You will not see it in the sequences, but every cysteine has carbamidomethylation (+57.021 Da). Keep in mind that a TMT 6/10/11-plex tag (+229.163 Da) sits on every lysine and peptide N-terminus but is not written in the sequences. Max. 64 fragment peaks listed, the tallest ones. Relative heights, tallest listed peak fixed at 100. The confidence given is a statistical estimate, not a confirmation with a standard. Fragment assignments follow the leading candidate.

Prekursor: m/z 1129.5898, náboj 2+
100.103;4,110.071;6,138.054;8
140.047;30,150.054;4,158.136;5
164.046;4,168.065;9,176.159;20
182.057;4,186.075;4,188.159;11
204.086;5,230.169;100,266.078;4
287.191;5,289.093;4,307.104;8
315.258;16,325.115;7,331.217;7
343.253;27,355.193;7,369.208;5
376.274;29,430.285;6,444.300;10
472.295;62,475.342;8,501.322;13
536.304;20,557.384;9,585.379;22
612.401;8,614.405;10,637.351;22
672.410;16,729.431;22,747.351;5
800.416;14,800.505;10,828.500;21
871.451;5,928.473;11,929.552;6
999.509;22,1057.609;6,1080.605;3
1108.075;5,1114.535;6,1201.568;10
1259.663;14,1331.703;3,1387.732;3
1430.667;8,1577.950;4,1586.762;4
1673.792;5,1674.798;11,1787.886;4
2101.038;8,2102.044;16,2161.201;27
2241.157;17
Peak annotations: 230.169 = tag ion, 315.258 = a1, 343.253 = b1, 376.274 = y1, 444.300 = a2, 472.295 = b2, 536.304 = y2, 557.384 = a3, 585.379 = b3, 637.351 = y3, 672.410 = b4, 729.431 = b5, 800.416 = y4, 800.505 = a6, 828.500 = b6, 871.451 = y5, 928.473 = y6, 929.552 = b7, 999.509 = y7, 1057.609 = b8, 1114.535 = y8, 1201.568 = y9, 1259.663 = b10, 1387.732 = b12, 1430.667 = y11, 1586.762 = y13, 1673.792 = y14, 1674.798 = y14 isotope
Sequence: LEISGVTQSDAGAYTCK
Chance of being right: 0.99
Close rivals: -
Mods: only the fixed ones
Elemental formula: C91[13C]8H162N22[15N]2O33S
Calculated mass: 2257.1666 Da
Precursor mass error: -0.7 ppm
Share of listed intensity explained: 63%
Bonds covered: 16 of 16
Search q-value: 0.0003
Species: Nematostella vectensis
Neutral mass: 2257.165 Da
Stretches of unproven order: none

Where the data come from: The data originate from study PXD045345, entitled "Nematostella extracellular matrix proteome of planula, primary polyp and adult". Sampled organism(s): Nematostella vectensis. Sample details: material: decellularized mesoglea (extracellular matrix). Digestion of the proteins employed trypsin. Measured on Q Exactive.